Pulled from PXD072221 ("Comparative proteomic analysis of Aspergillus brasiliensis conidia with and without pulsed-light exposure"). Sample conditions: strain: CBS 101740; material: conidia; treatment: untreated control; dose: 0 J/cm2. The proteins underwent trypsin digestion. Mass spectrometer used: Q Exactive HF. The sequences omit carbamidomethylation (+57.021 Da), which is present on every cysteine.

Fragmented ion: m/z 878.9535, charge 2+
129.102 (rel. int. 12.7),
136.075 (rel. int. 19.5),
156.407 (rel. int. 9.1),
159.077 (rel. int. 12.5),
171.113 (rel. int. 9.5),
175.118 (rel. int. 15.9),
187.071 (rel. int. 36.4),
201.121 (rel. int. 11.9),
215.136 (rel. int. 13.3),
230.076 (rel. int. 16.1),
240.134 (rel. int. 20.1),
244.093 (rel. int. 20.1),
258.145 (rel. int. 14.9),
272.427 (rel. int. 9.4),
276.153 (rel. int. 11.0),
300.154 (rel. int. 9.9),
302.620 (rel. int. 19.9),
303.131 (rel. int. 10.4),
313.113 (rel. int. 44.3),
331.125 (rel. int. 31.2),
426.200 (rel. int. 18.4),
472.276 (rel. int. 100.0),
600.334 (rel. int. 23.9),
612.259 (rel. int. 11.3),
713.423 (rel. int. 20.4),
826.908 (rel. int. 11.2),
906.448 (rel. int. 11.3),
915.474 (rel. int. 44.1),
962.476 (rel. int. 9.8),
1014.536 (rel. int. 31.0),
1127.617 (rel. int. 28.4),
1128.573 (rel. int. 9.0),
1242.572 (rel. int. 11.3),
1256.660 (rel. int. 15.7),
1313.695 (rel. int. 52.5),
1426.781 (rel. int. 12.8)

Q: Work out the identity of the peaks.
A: y2 +EK at 276.153; y4 +PV at 472.276; y6 +GA at 600.334; y7 +L at 713.423; y9 +SD at 915.474; y10 +V at 1014.536; y11 +L at 1127.617; y12 +E at 1256.660; y13 +G at 1313.695; y14 +I at 1426.781; b2 +DA at 187.071; b3 +G at 244.093; b4 +S at 331.125; y1-H2O at 129.102; y2-H2O at 258.145; b4-H2O at 313.113; b5-H2O at 426.200; b7-H2O at 612.259; a2 at 159.077; a4 at 303.131; int(IG) at 171.113; int(SI) at 201.121; int(IGE) at 300.154

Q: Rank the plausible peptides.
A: DAGSIGELVSDLGAPVEK, 0.99

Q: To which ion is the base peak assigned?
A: The peak at m/z 472.276 comes from y4, that is, the last 4 residues (PVEK), charge 1+.

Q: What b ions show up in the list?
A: b2, b3 and b4.

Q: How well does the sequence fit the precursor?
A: m/z calculated: 878.9518. Resulting error: +1.9 ppm.